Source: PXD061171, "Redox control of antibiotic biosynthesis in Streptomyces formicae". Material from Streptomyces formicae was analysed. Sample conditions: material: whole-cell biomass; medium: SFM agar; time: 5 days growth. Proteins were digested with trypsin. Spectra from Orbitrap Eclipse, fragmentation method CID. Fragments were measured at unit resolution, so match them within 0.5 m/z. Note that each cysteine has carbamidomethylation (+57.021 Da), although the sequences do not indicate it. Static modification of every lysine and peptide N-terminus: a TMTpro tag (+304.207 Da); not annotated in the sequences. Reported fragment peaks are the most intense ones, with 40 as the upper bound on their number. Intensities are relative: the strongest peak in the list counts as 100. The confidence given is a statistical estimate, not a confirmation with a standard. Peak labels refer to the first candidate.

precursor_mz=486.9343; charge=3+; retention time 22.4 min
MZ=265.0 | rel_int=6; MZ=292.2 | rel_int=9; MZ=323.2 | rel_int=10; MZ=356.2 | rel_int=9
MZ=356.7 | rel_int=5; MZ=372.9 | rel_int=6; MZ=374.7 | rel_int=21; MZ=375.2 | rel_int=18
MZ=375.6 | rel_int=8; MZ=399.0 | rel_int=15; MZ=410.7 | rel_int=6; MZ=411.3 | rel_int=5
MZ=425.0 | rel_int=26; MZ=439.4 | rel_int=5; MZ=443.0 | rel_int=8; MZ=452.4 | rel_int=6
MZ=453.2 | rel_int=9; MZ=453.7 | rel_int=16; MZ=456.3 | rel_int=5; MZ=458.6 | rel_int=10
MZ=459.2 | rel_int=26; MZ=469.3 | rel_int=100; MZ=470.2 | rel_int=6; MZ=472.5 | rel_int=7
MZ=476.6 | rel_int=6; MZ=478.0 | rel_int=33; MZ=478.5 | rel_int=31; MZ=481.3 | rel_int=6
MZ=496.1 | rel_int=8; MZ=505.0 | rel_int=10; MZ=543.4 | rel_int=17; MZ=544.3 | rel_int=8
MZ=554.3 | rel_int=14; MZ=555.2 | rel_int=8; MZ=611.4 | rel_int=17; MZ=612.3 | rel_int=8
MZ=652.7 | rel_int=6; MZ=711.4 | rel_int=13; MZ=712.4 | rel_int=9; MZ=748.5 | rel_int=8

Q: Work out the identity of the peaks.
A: 554.3 = y5, 611.4 = y6, 748.5 = y7, 374.7 = y7++, 459.2 = y9++, 543.4 = b2, 711.4 = b4, 356.2 = b4++, 425.0 = b5++, 453.7 = b6++, 439.4 = y4-H2O, 544.3 = b2 isotope

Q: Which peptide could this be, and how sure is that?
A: THPAHGPPANR (high)

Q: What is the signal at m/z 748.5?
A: The peak at m/z 748.5 is assigned to y7, which represents the last 7 residues (HGPPANR), charge 1+.

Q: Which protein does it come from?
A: Uncharacterized protein (KY5_3904c, A0A291QBB4), residues 131 to 141.

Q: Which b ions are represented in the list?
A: b2, b4, b5 and b6.

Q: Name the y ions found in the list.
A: y5, y6, y7 and y9.